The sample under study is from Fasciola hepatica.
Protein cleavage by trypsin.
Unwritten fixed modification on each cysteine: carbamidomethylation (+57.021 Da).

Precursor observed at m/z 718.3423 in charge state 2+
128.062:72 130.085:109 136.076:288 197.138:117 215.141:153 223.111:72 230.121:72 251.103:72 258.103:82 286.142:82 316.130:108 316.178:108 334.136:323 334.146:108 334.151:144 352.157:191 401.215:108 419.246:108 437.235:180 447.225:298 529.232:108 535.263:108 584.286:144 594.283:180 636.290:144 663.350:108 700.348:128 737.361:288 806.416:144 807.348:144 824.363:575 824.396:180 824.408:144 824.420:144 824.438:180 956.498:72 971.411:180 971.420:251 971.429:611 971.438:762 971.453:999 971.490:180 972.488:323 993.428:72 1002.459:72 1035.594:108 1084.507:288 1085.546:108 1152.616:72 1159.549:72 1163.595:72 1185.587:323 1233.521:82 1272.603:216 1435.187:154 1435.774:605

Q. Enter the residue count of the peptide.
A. Residues: 12.

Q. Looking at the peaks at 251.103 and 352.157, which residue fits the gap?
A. Taking the difference yields 101.054, in agreement with threonine (T), residue mass 101.048.

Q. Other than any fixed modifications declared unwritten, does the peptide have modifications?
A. Nope.

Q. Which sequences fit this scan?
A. YSTIFSTTQEMK
Confidence: near certain

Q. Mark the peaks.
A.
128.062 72 unknown
130.085 109 y1-17
136.076 288 imm(Y)
197.138 117 unknown
215.141 153 unknown
223.111 72 a2
230.121 72 unknown
251.103 72 b2
258.103 82 unknown
286.142 82 unknown
316.130 108 unknown
316.178 108 unknown
334.136 323 b3-18
334.146 108 unknown
334.151 144 unknown
352.157 191 b3
401.215 108 unknown
419.246 108 unknown
437.235 180 unknown
447.225 298 b4-18
529.232 108 unknown
535.263 108 y4
584.286 144 y10-18^2+
594.283 180 b5-18
636.290 144 y5
663.350 108 unknown
700.348 128 unknown
737.361 288 y6
806.416 144 unknown
807.348 144 y7-17
824.363 575 unknown
824.396 180 y7
824.408 144 unknown
824.420 144 unknown
824.438 180 unknown
956.498 72 unknown
971.411 180 unknown
971.420 251 unknown
971.429 611 unknown
971.438 762 unknown
971.453 999 y8
971.490 180 unknown
972.488 323 unknown
993.428 72 unknown
1002.459 72 unknown
1035.594 108 unknown
1084.507 288 unknown
1085.546 108 unknown
1152.616 72 unknown
1159.549 72 unknown
1163.595 72 unknown
1185.587 323 y10
1233.521 82 unknown
1272.603 216 y11
1435.187 154 unknown
1435.774 605 unknown

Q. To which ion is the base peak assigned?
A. The peak at m/z 971.453 belongs to y8, i.e. the last 8 residues (FSTTQEMK), charge 1+.

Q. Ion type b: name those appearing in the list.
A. b2 and b3.

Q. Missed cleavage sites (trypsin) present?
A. No, none.

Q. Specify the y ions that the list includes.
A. y4, y5, y6, y7, y8, y10 and y11.